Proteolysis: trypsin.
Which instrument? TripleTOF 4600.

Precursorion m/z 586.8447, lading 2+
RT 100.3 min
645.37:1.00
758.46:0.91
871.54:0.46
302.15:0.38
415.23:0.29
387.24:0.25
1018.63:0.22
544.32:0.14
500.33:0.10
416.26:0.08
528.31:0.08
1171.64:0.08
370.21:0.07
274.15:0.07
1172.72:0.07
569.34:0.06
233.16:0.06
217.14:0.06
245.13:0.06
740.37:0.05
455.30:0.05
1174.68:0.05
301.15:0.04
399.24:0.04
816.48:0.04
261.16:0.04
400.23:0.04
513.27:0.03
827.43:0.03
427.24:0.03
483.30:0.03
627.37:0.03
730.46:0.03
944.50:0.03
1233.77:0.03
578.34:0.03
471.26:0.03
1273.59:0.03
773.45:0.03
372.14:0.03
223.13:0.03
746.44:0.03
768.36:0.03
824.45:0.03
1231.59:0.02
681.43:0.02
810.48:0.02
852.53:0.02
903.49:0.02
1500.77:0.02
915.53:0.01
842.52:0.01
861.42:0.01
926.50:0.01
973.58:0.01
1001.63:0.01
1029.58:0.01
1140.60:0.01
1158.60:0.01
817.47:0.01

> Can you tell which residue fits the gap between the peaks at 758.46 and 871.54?
With a residue mass of 113.08, leucine or isoleucine (L/I) matches the gap of 113.08.

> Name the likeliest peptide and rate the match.
GPFLITQAVAR
Match probability: 99%

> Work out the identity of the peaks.
645.37 y6 | 758.46 y7 | 871.54 y8 | 302.15 b3 | 415.23 b4 | 387.24 a4 | 544.32 y5 | 416.26 y4 | 370.21 internal QAVA | 274.15 a3 | 301.15 internal TQA | 399.24 y4-NH3 | 578.34 precursor-NH3++

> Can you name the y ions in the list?
y4, y5, y6, y7 and y8.

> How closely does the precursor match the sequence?
Calculated m/z: 586.8429; error: +3.0 ppm.

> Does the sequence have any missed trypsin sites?
None.